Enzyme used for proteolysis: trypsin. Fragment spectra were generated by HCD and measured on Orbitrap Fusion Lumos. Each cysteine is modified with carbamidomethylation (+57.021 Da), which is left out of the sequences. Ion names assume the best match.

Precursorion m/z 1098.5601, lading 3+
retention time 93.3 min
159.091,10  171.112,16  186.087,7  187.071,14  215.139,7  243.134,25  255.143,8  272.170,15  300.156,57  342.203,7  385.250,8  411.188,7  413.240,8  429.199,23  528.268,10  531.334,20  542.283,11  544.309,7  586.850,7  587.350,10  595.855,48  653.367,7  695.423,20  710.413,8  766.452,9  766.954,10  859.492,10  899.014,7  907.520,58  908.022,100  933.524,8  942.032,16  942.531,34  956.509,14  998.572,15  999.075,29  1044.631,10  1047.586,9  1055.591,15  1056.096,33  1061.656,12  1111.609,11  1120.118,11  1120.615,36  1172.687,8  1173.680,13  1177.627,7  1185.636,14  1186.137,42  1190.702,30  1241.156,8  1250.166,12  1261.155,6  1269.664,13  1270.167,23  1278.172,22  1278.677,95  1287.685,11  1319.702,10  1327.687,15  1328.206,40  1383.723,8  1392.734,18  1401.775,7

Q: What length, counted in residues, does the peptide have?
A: Residues: 29.

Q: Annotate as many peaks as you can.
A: 272.170 y2 +PR; 695.423 y6; 1061.656 y9 +PIR; 531.334 y9^2; 1190.702 y10 +E; 595.855 y10^2; 653.367 y11^2 +D; 766.452 y13^2 +II; 907.520 y16^2 +PGQ; 171.112 b2 +IG; 300.156 b3 +E; 413.240 b4 +L; 542.283 b5 +E; 255.143 y2-NH3; 1044.631 y9-NH3; 1172.687 y10-H2O; 1173.680 y10-NH3; 586.850 y10-H2O^2; 1401.775 y12-NH3; 899.014 y16-NH3^2; 942.032 y17-H3PO4^2; 998.572 y18-H3PO4^2; 1055.591 y19-H3PO4^2; 1120.118 y20-H3PO4^2; 1185.636 y21-H3PO4^2; 1278.172 y23-H3PO4^2; 186.087 internal GQ; 187.071 internal GE; 215.139 internal EL-CO; 243.134 internal EL; 342.203 internal LEV; 429.199 internal GELE; 587.350 y10-H2O^2 iso1; 766.954 y13^2 iso1; 908.022 y16^2 iso1; 942.531 y17-H3PO4^2 iso1; 999.075 y18-H3PO4^2 iso1; 1056.096 y19-H3PO4^2 iso1

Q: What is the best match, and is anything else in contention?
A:
  IGELEVGQMENIS[+79.9663]PGQIIDEPIRPVNIPR | confident

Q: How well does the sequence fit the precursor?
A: Calc. m/z 1098.5582, error +1.8 ppm.

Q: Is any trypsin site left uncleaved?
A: No site was missed.

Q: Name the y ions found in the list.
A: y2, y6, y9, y10, y11, y13 and y16.

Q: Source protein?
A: Unconventional myosin-Va (Myo5a, Q99104), residues 1438 to 1466.